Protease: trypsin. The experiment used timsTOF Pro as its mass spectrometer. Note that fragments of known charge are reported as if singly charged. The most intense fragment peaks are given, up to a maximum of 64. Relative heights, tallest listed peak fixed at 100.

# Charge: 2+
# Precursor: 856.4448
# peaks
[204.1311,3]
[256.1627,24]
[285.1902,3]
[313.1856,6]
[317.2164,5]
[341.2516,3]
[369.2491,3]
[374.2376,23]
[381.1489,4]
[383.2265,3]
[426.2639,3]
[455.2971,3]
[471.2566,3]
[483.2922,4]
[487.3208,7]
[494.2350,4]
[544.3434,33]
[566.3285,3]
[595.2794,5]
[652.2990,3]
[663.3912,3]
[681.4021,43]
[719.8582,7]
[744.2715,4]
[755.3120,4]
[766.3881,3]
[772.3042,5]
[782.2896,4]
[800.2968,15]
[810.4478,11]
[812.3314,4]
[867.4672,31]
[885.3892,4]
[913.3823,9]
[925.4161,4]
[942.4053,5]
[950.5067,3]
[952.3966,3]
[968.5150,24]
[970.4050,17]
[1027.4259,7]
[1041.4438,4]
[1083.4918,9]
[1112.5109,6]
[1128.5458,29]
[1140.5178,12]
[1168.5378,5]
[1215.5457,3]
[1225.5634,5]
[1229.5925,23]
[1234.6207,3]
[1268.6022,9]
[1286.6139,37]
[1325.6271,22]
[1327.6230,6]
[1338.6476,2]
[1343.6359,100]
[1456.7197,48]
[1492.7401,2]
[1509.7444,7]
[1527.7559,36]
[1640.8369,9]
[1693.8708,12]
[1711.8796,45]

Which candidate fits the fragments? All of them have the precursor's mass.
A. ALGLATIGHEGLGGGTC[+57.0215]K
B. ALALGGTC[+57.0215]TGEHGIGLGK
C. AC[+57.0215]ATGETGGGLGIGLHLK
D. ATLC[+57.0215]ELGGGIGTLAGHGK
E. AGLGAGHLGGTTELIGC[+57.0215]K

B = ALALGGTC[+57.0215]TGEHGIGLGK. Looking at matched b and y ions, we get 4 for A, 22 for B, 1 for C, 2 for D and 1 for E.

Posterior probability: 0.99
Ion assignments: y2 = 204.13 | y3 = 317.22 | y4 = 374.24 | y5 = 487.32 | y6 = 544.34 | y7 = 681.40 | y8 = 810.45 | y9 = 867.47 | y10 = 968.52 | y11 = 1128.55 | y12 = 1229.59 | y13 = 1286.61 | y14 = 1343.64 | y15 = 1456.72 | y16 = 1527.76 | y17 = 1640.84 | b3 = 256.16 | b4 = 369.25 | b6 = 483.29 | b12 = 1168.54 | b13 = 1225.56 | b14 = 1338.65 | y10-H2O = 950.51 | y13-H2O = 1268.60 | y14-H2O = 1325.63 | y15-H2O++ = 719.86 | y16-H2O = 1509.74 | b7-H2O = 566.33 | a4 = 341.25 | a6 = 455.30 | p = 1711.88 | GEHG internal = 381.15